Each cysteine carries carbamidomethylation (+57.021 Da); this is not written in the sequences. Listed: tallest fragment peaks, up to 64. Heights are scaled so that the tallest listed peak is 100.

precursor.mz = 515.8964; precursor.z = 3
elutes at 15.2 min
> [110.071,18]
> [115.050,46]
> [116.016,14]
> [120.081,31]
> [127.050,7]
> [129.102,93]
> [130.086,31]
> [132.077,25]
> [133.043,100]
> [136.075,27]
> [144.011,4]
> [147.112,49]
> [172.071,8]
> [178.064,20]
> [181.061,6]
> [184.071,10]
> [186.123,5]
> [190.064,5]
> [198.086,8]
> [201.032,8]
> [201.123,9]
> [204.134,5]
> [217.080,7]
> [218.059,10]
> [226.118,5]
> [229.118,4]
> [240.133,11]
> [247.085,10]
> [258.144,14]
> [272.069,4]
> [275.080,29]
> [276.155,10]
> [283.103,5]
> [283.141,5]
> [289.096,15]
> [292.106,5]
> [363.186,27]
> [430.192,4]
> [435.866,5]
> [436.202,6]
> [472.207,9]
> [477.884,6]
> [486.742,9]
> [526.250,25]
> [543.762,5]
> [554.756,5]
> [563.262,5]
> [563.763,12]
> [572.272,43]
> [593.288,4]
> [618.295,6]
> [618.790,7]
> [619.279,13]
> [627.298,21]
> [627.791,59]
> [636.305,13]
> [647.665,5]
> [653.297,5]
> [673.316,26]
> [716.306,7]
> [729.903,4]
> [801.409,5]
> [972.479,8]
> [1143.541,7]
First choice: GGCQGNGNKFYSEK
Estimated confidence: 0.99
Mods: only the fixed ones
Calculated monoisotopic mass: 1544.6678 Da
Precursor error: -0.3 ppm
Share of listed intensity explained: 75%
Cleavages seen: 11 of 13
Protein's organism: Homo sapiens
Order taken from the database: G7-N8
Ions assigned: 115.050 -> b2+, 120.081 -> imm F, 129.102 -> y1-H2O+, 130.086 -> y1-NH3+, 133.043 -> imm C(cam), 136.075 -> imm Y, 147.112 -> y1+, 172.071 -> internal-GN, 190.064 -> internal-GC-CO, 217.080 -> internal-SE, 218.059 -> internal-GC, 247.085 -> a3+, 258.144 -> y2-H2O+, 275.080 -> b3+, 276.155 -> y2+, 289.096 -> internal-CQ, 363.186 -> y3+, 477.884 -> y12+++, 486.742 -> y8++, 526.250 -> y4+, 543.762 -> y9++, 563.262 -> y10-H2O++, 563.763 -> y10-NH3++, 572.272 -> y10++, 627.298 -> y11-H2O++, 627.791 -> y11-NH3++, 636.305 -> y11++, 673.316 -> y5+, 801.409 -> y6+, 972.479 -> y8+, 1143.541 -> y10+

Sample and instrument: The sample was sourced from Homo sapiens. Method used for fragmentation: HCD.